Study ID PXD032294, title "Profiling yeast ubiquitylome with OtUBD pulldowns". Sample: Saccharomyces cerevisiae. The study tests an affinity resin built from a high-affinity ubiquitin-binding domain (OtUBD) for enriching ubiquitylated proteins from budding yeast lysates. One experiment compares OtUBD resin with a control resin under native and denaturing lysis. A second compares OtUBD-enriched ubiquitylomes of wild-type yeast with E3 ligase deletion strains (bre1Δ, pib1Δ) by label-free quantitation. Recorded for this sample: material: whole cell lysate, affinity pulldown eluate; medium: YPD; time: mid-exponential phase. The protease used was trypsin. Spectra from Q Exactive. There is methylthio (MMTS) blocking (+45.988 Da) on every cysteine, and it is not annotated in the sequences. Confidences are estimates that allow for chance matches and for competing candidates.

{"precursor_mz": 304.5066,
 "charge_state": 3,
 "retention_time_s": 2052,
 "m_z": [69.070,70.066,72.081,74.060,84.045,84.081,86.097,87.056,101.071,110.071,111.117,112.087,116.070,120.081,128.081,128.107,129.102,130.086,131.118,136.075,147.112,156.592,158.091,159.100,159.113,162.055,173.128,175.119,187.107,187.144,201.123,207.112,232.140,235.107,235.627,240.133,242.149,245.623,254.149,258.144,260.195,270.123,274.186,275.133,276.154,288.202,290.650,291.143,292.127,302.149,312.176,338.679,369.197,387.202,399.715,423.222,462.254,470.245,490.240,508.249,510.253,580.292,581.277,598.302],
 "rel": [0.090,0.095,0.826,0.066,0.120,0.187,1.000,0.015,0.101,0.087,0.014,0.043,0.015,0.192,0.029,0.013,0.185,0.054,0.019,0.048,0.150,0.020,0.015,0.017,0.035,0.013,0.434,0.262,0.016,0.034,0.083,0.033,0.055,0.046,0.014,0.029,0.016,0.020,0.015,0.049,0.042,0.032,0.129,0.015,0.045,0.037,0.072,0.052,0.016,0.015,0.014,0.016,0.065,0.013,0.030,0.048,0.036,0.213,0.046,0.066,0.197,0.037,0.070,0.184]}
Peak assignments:
y1	175.119
y2	232.140
y3	369.197
y4	470.245
y4^2+	235.627
y5	598.302
y7^2+	399.715
b2	201.123
y1-17	158.091
y5-18	580.292
y5-17	581.277
y5-18^2+	290.650
y5-17^2+	291.143
a2	173.128
internal LQ	242.149
T immonium	74.060
Q-17 immonium	84.045
L/I immonium	86.097
Q immonium	101.071
H immonium	110.071
R-17 immonium	112.087
Top candidate: ISLQTHGR
Assignment confidence: firm
Alternatives: none
Modifications: none
Formula: C38H66N14O12
Monoisotopic mass: 910.4985 Da
Error: -0.5 ppm
Intensity explained: 50%
Cleavages seen: 7 of 7
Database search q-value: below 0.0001
From protein: Protein kinase C-like 1 (PKC1, P24583)
Neutral mass: 910.498 Da
Order not shown by the fragments: none